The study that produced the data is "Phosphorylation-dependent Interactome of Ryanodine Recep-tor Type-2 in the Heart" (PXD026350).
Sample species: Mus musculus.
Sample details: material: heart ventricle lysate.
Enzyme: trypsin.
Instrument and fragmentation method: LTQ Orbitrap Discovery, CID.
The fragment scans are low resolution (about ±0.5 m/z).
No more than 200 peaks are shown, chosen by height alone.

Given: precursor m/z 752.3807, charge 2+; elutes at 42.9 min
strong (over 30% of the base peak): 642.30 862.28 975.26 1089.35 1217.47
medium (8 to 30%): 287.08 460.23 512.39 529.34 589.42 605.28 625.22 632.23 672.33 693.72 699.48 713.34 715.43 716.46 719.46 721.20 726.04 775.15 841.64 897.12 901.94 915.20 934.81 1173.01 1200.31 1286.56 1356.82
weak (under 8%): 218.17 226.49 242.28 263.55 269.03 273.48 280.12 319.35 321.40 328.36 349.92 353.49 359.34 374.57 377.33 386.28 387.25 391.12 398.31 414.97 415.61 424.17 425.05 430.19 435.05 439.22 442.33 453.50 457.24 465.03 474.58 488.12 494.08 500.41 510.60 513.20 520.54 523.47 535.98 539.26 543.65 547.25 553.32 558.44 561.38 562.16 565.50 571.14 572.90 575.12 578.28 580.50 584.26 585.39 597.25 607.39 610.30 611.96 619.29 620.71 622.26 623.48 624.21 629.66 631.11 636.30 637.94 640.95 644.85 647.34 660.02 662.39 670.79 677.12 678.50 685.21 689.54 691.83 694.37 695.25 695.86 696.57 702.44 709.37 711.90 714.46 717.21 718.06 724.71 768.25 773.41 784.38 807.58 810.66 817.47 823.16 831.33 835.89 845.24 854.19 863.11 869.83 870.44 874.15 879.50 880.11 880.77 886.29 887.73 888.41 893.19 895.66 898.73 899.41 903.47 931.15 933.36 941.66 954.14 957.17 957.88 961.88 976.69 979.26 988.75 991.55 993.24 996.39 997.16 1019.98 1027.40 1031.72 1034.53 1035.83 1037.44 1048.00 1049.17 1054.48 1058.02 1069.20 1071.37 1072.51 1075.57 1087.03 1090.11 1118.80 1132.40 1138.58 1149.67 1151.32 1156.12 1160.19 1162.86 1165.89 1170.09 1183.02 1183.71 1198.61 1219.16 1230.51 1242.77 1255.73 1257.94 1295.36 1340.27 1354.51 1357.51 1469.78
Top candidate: (cam)-TQQNLSWEEIAK
ID confidence: 55%
Measured neutral mass: 1502.747 Da
Assignments: 1217.47 is y10 | 862.28 is y7 | 1089.35 is y9 | 975.26 is y8 | 642.30 is b5 | 775.15 is y6 | 589.42 is y5 | 287.08 is b2 | 529.34 is b4 | 1286.56 is b10 | 625.22 is b5-NH3 | 460.23 is y4 | 915.20 is b7 | 1027.40 is b8-NH3 | 218.17 is y2 | 624.21 is b5-H2O | 1357.51 is b11 | 269.03 is b2-H2O | 863.11 is y7 M+1